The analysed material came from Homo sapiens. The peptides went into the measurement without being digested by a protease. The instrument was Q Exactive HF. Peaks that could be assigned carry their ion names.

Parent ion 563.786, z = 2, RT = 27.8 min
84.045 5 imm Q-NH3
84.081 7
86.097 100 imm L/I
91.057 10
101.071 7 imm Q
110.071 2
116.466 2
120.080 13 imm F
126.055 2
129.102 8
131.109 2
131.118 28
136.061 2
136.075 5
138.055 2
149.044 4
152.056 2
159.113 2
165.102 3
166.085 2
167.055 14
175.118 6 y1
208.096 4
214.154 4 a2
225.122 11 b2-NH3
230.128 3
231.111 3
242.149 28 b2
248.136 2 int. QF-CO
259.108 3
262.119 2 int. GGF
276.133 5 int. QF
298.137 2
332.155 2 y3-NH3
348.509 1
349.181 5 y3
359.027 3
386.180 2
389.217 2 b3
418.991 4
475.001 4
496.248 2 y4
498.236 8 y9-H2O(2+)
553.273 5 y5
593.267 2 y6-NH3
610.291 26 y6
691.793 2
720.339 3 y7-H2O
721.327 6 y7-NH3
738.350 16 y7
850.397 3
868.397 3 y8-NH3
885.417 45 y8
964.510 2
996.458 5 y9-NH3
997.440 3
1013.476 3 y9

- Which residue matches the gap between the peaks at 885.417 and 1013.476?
  Gap: 128.059 | Match: glutamine (Q) | Residue mass: 128.059

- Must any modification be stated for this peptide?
  None.

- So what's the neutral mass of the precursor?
  1125.557 Da. Working: subtract the proton mass 1.00728 from the m/z, then multiply by 2.

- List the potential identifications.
  IQFQGGFSSR
Match probability: 0.99
Other candidates: none close

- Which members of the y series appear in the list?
  y1, y3, y4, y5, y6, y7, y8 and y9.

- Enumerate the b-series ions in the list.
  b2 and b3.

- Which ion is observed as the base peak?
  m/z 86.097 is identified as imm L/I, representing the immonium ion of leucine or isoleucine.

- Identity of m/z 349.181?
  It is y3 at m/z 349.181: the last 3 residues (SSR), charge 1+.